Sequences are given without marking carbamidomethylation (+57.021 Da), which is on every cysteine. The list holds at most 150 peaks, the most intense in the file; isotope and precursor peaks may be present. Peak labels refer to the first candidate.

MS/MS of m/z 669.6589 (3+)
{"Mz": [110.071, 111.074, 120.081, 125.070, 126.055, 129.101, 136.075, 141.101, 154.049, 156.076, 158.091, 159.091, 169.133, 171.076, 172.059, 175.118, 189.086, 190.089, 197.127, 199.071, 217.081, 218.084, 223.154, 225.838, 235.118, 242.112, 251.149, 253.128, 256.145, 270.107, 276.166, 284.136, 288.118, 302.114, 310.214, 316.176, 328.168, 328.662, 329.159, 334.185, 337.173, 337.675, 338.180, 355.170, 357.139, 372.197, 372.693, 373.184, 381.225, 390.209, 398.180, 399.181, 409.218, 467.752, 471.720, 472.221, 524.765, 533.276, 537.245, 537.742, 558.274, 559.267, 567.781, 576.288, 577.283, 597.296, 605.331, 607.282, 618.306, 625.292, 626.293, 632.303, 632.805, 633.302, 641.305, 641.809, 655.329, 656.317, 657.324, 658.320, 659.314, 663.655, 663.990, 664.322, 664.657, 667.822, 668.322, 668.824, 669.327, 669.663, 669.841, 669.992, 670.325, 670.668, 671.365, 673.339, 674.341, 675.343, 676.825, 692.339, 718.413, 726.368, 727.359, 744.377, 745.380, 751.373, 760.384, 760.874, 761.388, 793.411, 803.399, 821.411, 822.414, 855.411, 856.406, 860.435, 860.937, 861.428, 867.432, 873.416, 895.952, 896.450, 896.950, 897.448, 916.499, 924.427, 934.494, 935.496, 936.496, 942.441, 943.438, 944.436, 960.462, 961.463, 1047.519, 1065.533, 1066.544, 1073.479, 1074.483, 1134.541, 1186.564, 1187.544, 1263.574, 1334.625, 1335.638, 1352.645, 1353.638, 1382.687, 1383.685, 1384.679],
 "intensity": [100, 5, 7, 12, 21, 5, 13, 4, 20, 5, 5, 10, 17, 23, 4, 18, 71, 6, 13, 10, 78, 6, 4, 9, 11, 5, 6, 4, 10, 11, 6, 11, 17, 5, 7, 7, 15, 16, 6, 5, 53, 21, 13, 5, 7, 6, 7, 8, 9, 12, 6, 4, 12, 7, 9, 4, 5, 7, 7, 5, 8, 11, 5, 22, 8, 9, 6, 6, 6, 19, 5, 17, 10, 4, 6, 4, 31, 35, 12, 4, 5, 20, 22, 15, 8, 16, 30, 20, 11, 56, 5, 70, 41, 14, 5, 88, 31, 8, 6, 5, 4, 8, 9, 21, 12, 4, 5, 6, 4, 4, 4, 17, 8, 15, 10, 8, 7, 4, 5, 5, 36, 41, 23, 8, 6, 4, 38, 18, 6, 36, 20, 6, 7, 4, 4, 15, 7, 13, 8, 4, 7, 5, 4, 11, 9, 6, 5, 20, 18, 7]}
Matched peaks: 175.12 -> y1 +R, 276.17 -> y2 +T, 390.21 -> y3 +N, 576.29 -> y4 +W, 673.34 -> y5 +P, 337.17 -> y5 2+, 744.38 -> y6 +A, 372.69 -> y6 2+, 873.42 -> y7 +E, 942.44 -> y8 +S(-h2o), 471.72 -> y8 2+, 1073.48 -> y9 +M, 537.25 -> y9 2+, 1186.56 -> y10 +L, 1382.69 -> y12 +PV, 860.44 -> y15 2+ +SLH, 895.95 -> y16 2+ +A, 217.08 -> b2 +SE, 288.12 -> b3 +A, 625.29 -> b6 +SLH, 821.41 -> b8 +PV, 934.49 -> b9 +L, 467.75 -> b9 2+, 1065.53 -> b10 +M, 533.28 -> b10 2+, 567.78 -> b11 2+ +S(-h2o), 632.30 -> b12 2+ +E, 1334.63 -> b13 +A, 667.82 -> b13 2+, 158.09 -> y1-NH3, 372.20 -> y3-H2O, 373.18 -> y3-NH3, 558.27 -> y4-H2O, 655.33 -> y5-H2O, 656.32 -> y5-NH3, 328.17 -> y5-H2O 2+, 328.66 -> y5-NH3 2+, 726.37 -> y6-H2O, 855.41 -> y7-H2O, 924.43 -> y8-H2O, 751.37 -> y13-H2O 2+, 199.07 -> b2-H2O, 270.11 -> b3-H2O, 357.14 -> b4-H2O, 607.28 -> b6-H2O, 803.40 -> b8-H2O, 1047.52 -> b10-H2O, 189.09 -> a2, 597.30 -> a6, 663.66 -> precursor-H2O 3+, 669.66 -> precursor 3+, 169.13 -> PV-CO internal, 197.13 -> PV internal, 223.15 -> LH-CO internal, 235.12 -> HP internal, 251.15 -> LH internal, 256.15 -> PW-CO internal, 284.14 -> PW internal, 310.21 -> PVL internal, 334.19 -> HPV internal, 338.18 -> SLH internal, 398.18 -> PWN internal, 409.22 -> ASLH internal, 110.07 -> immonium H, 159.09 -> immonium W, 111.07 -> immonium H iso1, 190.09 -> a2 iso1, 218.08 -> b2 iso1, 337.68 -> y5 2+ iso1, 472.22 -> y8 2+ iso1, 537.74 -> y9 2+ iso1, 626.29 -> b6 iso1, 632.81 -> b12 2+ iso1, 633.30 -> b12 2+ iso2, 657.32 -> y5-NH3 iso1, 663.99 -> precursor-H2O 3+ iso1, 664.32 -> precursor-H2O 3+ iso2, 664.66 -> precursor-H2O 3+ iso3, 669.99 -> precursor 3+ iso1, 670.33 -> precursor 3+ iso2, 674.34 -> y5 iso1, 675.34 -> y5 iso2, 745.38 -> y6 iso1, 822.41 -> b8 iso1, 860.94 -> y15 2+ iso1, 896.45 -> y16 2+ iso1, 896.95 -> y16 2+ iso2, 897.45 -> y16 2+ iso3, 935.50 -> b9 iso1, 936.50 -> b9 iso2, 943.44 -> y8 iso1, 944.44 -> y8 iso2, 1066.54 -> b10 iso1, 1074.48 -> y9 iso1, 1335.64 -> b13 iso1, 1383.69 -> y12 iso1, 1384.68 -> y12 iso2
Best hit: SEASLHPVLMS(-h2o)EAPWNTR
Estimated confidence: fairly high, 85%
Alternative assignments: none
Chemical formula: C88H135N25O27S
Matched intensity: 80%
Backbone bonds with an ion: 13 of 17
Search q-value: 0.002
Protein match: Actin-like protein 6A (ACTL6A, O96019)
Location: 113-130
Organism: Homo sapiens
Observed mass: 2005.955 Da
Residues the ladder does not order: S1-E2, S4-H6, P7-V8

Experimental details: Species of origin: Homo sapiens. Experimental condition: strain: Expi293F; material: purified recombinant PBAF complex bound to acetylated nucleosome; treatment: DSS cross-linking with ADP-BeF3. Peptides were generated by digestion with trypsin. How were the spectra acquired? On Q Exactive, using HCD.